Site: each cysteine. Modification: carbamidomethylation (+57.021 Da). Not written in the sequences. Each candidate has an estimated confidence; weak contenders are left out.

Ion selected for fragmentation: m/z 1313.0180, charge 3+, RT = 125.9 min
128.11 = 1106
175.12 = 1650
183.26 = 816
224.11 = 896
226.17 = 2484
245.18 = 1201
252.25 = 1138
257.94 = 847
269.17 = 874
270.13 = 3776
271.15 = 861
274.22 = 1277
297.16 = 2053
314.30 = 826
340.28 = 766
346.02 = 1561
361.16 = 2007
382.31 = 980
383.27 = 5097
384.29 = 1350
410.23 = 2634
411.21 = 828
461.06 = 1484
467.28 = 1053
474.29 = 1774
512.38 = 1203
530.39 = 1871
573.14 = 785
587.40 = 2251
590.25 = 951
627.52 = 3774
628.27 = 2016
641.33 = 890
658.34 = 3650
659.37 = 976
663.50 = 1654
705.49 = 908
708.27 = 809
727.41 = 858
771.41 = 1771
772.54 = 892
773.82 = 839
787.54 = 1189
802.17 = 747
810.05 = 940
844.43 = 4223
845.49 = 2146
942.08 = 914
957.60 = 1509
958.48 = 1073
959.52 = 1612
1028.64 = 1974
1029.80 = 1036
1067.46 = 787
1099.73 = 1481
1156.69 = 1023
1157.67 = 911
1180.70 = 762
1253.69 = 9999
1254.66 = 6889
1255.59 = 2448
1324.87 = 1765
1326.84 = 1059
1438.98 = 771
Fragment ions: 175.12 is y1+ +R, 274.22 is y2+ +V, 361.16 is y3+ +S, 474.29 is y4+ +L, 587.40 is y5+ +L, 787.54 is y7+ +SL, 844.43 is y8+ +G, 957.60 is y9+ +L, 1028.64 is y10+ +A, 1099.73 is y11+ +A, 1156.69 is y12+ +G, 1253.69 is y13+ +P, 627.52 is y13++, 1324.87 is y14+ +A, 1067.46 is b9+, 641.33 is b5-H2O+, 845.49 is y8+ isotope, 958.48 is y9+ isotope, 1029.80 is y10+ isotope, 1157.67 is y12+ isotope, 1254.66 is y13+ isotope
Peptide call: [Carbamyl]-LNLFQLSAHPGIVQEGYDETDEIAPGAALGSLLLSVR
Confidence: 0.75
Neutral mass: 3936.032 Da

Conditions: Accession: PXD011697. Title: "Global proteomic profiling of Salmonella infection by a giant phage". The specimen is from Salmonella phage SPN3US. Protein cleavage by trypsin. Note that the instrument was Orbitrap Fusion Lumos. Fragment m/z values are accurate only to about 0.5.